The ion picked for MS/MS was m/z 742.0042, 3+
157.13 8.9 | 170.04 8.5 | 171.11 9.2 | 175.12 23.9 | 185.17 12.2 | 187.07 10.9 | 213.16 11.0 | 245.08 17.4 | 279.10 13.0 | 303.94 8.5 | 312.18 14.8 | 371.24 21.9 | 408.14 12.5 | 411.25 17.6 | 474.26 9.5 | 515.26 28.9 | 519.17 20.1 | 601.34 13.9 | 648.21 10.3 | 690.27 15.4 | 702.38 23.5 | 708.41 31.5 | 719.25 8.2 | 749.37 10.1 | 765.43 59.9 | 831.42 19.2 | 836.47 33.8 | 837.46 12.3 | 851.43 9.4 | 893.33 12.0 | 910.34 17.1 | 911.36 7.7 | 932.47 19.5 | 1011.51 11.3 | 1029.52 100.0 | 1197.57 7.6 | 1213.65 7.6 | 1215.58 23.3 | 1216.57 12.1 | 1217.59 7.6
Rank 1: VM(ox)AENEYGVGEPTETTEPVR
Reliability: high
Modified residues: oxidation on M2 | Chemical formula: C93H146N24O37S | Calculated monoisotopic mass: 2223.0001 Da | Precursor error: -4.2 ppm | Explained intensity: 46% | Protein's organism: Mus musculus | Precursor neutral mass: 2222.991 Da
Fragment annotation: 175.12 [y1] | 187.07 [internal-GE] | 371.24 [y3] | 515.26 [y9++] | 601.34 [y5] | 690.27 [b6] | 702.38 [y6] | 831.42 [y7] | 893.33 [b8-NH3] | 932.47 [y8] | 1011.51 [y9-H2O] | 1029.52 [y9] | 1197.57 [y11-H2O] | 1215.58 [y11]

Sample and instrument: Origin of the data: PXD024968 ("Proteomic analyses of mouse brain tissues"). The sample derives from Mus musculus. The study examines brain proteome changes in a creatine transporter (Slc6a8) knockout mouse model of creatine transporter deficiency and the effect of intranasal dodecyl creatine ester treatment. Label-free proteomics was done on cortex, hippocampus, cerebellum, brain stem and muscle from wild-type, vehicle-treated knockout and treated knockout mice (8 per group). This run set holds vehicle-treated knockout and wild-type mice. The proteins underwent trypsin digestion. These are HCD spectra acquired on Q Exactive HF.